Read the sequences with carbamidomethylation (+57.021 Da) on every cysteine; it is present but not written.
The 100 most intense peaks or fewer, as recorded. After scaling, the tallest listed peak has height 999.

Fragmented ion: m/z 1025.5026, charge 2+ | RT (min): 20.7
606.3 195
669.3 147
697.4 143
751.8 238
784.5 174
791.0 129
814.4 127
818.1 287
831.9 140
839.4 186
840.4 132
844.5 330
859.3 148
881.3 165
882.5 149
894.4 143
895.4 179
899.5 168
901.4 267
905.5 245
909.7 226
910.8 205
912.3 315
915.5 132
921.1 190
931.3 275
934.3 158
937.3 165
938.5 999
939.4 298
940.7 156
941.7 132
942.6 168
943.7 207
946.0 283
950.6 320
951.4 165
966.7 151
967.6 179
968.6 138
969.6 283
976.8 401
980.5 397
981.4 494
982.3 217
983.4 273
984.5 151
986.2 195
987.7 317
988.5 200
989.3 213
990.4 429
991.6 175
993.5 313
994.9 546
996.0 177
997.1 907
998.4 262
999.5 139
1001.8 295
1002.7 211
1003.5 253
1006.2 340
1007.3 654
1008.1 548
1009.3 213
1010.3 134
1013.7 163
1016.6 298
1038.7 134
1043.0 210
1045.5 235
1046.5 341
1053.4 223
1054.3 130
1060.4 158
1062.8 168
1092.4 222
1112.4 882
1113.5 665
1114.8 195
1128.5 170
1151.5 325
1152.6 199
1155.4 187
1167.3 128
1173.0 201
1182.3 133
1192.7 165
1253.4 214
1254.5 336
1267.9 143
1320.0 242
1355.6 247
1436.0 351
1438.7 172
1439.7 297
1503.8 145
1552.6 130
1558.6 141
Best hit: LQEQLGKAEDGSSSKEGTSV
Probability correct: 0.99
Mods: none; Molecular formula: C83H140N24O36; Mass error: +2.2 ppm; Matched intensity: 21%; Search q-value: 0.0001; From protein: Ribosome-binding protein 1 (Rrbp1, Q99PL5); Precursor neutral mass: 2048.991 Da; Residues the ladder does not order: L1-L5, S12-K15, G17-V20
Fragment matches: 938.5 (y10), 1112.4 (b10), 1113.5 (b10 isotope), 844.5 (b16++), 1151.5 (b11-H2O), 939.4 (y10 isotope), 1016.6 (parent-H2O++), 1053.4 (y11), 1253.4 (y13), 1152.6 (b11-H2O isotope), 1438.7 (y15), 881.3 (y9), 669.3 (b6), 1558.6 (b15), 1182.3 (y12), 1054.3 (y11 isotope)

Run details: Sample organism: Mus musculus. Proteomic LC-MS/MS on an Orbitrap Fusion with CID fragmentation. Recorded for this sample: material: pulmonary artery smooth muscle cells; genotype: BMPR2 mutant, PERK conditional knockout; treatment: hypoxia. For digestion, trypsin was used. The experiment used Orbitrap Fusion ETD as its mass spectrometer. Fragment masses are of low resolution, good to about 0.5 m/z.